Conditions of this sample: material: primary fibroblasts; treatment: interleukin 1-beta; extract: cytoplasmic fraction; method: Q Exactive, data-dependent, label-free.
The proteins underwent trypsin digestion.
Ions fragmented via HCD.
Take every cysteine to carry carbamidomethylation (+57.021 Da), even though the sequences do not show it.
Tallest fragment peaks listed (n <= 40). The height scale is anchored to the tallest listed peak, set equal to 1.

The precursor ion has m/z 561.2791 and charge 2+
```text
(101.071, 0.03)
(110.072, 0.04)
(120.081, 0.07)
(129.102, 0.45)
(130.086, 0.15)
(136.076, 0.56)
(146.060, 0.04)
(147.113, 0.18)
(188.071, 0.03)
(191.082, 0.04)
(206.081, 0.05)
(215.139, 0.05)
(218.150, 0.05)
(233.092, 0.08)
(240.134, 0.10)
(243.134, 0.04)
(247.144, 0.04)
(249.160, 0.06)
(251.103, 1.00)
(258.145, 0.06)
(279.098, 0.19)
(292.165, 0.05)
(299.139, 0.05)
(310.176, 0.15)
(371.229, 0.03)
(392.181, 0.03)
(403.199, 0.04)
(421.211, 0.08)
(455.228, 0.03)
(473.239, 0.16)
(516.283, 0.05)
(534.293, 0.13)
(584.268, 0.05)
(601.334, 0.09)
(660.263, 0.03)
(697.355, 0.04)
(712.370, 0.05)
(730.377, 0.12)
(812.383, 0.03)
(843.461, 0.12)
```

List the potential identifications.
DYLEKYYK, confident

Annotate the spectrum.
129.102 is y1-H2O | 130.086 is y1-NH3 | 136.076 is Imm-Y | 147.113 is y1 | 215.139 is int LE-CO | 240.134 is int EK-H2O | 243.134 is int LE | 251.103 is a2 | 258.145 is int EK | 279.098 is b2 | 292.165 is y2-H2O | 310.176 is y2 | 371.229 is int LEK | 392.181 is b3 | 403.199 is int EKY-H2O | 421.211 is int EKY | 455.228 is y3-H2O | 473.239 is y3 | 534.293 is int YLEK | 584.268 is int EKYY | 601.334 is y4 | 712.370 is y5-H2O | 730.377 is y5 | 812.383 is b6 | 843.461 is y6

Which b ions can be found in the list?
b2, b3 and b6.

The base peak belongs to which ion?
m/z 251.103: a2, the first 2 residues (DY), charge 1+, minus CO.

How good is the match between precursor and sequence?
theoretical_mz=561.2793; error=-0.4 ppm.